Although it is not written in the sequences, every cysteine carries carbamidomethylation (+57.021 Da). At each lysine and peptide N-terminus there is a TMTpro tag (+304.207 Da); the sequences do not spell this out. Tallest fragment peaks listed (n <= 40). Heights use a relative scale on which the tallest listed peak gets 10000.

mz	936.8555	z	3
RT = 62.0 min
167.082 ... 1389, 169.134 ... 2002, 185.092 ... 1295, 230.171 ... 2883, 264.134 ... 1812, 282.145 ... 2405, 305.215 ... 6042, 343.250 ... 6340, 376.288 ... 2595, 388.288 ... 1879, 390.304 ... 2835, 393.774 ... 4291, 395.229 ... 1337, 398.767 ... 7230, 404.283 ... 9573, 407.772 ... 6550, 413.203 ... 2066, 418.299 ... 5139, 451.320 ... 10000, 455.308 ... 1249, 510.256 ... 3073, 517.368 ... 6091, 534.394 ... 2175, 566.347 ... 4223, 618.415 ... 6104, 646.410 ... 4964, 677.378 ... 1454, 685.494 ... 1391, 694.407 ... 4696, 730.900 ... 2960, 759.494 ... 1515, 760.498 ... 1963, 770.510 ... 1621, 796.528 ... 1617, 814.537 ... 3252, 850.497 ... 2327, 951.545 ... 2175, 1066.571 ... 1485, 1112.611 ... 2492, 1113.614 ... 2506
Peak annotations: 451.320 y(1), 404.283 b(1), 517.368 b(2), 305.215 whole tag, 694.407 y(3), 566.347 y(2), 814.537 b(5)-CH4SO, 510.256 internal-PPSLD, 730.900 y(11)++, 376.288 a(1), 282.145 internal-PPS, 850.497 y(5), 951.545 y(6), 413.203 internal-PSLD, 264.134 internal-PPS-H2O, 1066.571 y(7), 677.378 y(3)-NH3, 395.229 internal-PPSL
Rank 1: VLM(ox)LTLQNDPPSLDTGVQDK, 90%
PTMs: oxidation on M3; Formula: C110[13C]14H208N26[15N]4O40S; Theoretical neutral mass: 2807.5236 Da; Intensity explained: 49%; Cleavages seen: 9 of 19; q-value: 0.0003; Protein match: Serine/threonine-protein kinase OSR1 (Oxsr1, A0A8I5ZNK2); Position in protein: 235-254; Measured neutral mass: 2807.545 Da; Order not shown by the fragments: M3-D9, P10-L13, G16-V17

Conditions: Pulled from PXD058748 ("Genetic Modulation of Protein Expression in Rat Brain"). The sample comes from Rattus norvegicus. enzyme=trypsin. Which instrument and fragmentation? Orbitrap Fusion and HCD.